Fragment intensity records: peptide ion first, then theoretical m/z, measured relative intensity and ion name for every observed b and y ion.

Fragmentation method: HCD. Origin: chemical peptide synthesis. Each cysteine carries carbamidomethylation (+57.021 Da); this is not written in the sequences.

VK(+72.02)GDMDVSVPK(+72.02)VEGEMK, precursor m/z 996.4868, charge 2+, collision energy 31
> 147.113:0.052 (y_1)
> 278.153:0.130 (y_2)
> 300.192:0.396 (b_2)
> 357.213:0.139 (b_3)
> 407.196:0.057 (y_3)
> 464.217:0.113 (y_4)
> 472.240:0.211 (b_4)
> 502.242:0.013 (b_9++)
> 588.302:0.007 (y_10++)
> 593.260:0.262 (y_5)
> 603.281:0.049 (b_5)
> 692.328:0.131 (y_6)
> 718.308:0.139 (b_6)
> 817.376:0.034 (b_7)
> 818.384:0.041 (y_14++)
> 904.408:0.022 (b_8)
> 989.497:1.000 (y_8)
> 1003.477:0.007 (b_9)
> 1088.566:0.104 (y_9)
> 1175.598:0.317 (y_10)
> 1274.666:0.068 (y_11)
> 1389.693:0.134 (y_12)
> 1520.734:0.084 (y_13)
> 1635.760:0.016 (y_14)
> 1692.782:0.043 (y_15)

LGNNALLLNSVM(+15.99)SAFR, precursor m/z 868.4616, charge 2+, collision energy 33
> 171.113:0.210 (b_2)
> 175.119:1.000 (y_1)
> 285.156:0.259 (b_3)
> 322.187:0.213 (y_2)
> 393.224:0.261 (y_3)
> 470.236:0.342 (b_5)
> 480.257:0.206 (y_4)
> 627.292:0.176 (y_5)
> 927.435:0.688 (y_8)
> 1040.519:0.735 (y_9)
> 1153.603:0.918 (y_10)
> 1266.688:0.485 (y_11)

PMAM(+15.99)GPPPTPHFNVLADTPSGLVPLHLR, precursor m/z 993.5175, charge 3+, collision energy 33
> 175.119:0.151 (y_1)
> 229.101:0.182 (b_2)
> 300.138:0.260 (b_3)
> 447.173:0.130 (b_4)
> 504.194:0.116 (b_5)
> 565.760:0.127 (b_11++)
> 635.399:0.487 (y_5)
> 639.294:0.066 (b_12++)
> 696.315:0.316 (b_13++)
> 734.467:0.078 (y_6)
> 745.850:0.131 (b_14++)
> 802.392:0.058 (b_15++)
> 895.424:0.142 (b_17++)
> 896.400:0.188 (b_9)
> 904.573:0.079 (y_8)
> 991.605:0.146 (y_9)
> 1042.076:0.084 (y_19++)
> 1088.657:1.000 (y_10)
> 1189.705:0.396 (y_11)
> 1238.179:0.134 (y_23++)
> 1266.690:0.185 (y_24++)
> 1304.732:0.369 (y_12)
> 1375.769:0.384 (y_13)
> 1488.853:0.292 (y_14)
> 1701.965:0.073 (y_16)
> 1849.033:0.053 (y_17)

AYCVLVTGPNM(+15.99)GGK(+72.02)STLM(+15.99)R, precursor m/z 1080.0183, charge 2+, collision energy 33
> 175.119:1.000 (y_1)
> 235.108:0.579 (b_2)
> 536.286:0.165 (y_4)
> 623.318:0.482 (y_5)
> 937.477:0.408 (y_8)
> 1295.608:0.418 (y_11)
> 1352.630:0.384 (y_12)
> 1453.677:0.617 (y_13)

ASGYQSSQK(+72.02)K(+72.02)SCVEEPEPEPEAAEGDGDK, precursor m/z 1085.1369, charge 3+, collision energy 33
> 147.113:0.183 (y_1)
> 319.161:0.219 (y_3)
> 491.210:0.264 (y_5)
> 494.715:0.268 (y_10++)
> 507.220:0.158 (b_5)
> 620.252:0.137 (y_6)
> 762.326:0.270 (y_8)
> 988.422:1.000 (y_10)
> 1214.517:0.683 (y_12)
> 1440.613:0.452 (y_14)

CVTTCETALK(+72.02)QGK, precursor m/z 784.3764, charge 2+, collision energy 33
> 147.113:0.721 (y_1)
> 204.134:0.477 (y_2)
> 332.193:0.588 (y_3)
> 532.309:1.000 (y_4)
> 645.393:0.683 (y_5)
> 716.430:0.456 (y_6)
> 817.478:0.709 (y_7)
> 946.520:0.597 (y_8)

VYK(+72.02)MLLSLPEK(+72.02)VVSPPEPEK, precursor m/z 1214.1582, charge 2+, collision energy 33
> 147.113:0.039 (y_1)
> 263.139:0.027 (b_2)
> 373.208:0.252 (y_3)
> 463.255:0.463 (b_3)
> 594.296:0.064 (b_4)
> 599.304:0.085 (y_5)
> 696.356:1.000 (y_6)
> 707.380:0.074 (b_5)
> 783.388:0.294 (y_7)
> 882.457:0.086 (y_8)
> 981.525:0.033 (y_9)
> 1181.641:0.032 (y_10)
> 1407.737:0.245 (y_12)
> 1520.821:0.054 (y_13)
> 1607.853:0.037 (y_14)

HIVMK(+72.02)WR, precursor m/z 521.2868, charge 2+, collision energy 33
> 175.119:0.208 (y_1)
> 251.150:0.307 (b_2)
> 350.219:0.066 (b_3)
> 561.314:0.072 (y_3)
> 692.355:0.135 (y_4)
> 791.423:1.000 (y_5)
> 904.507:0.352 (y_6)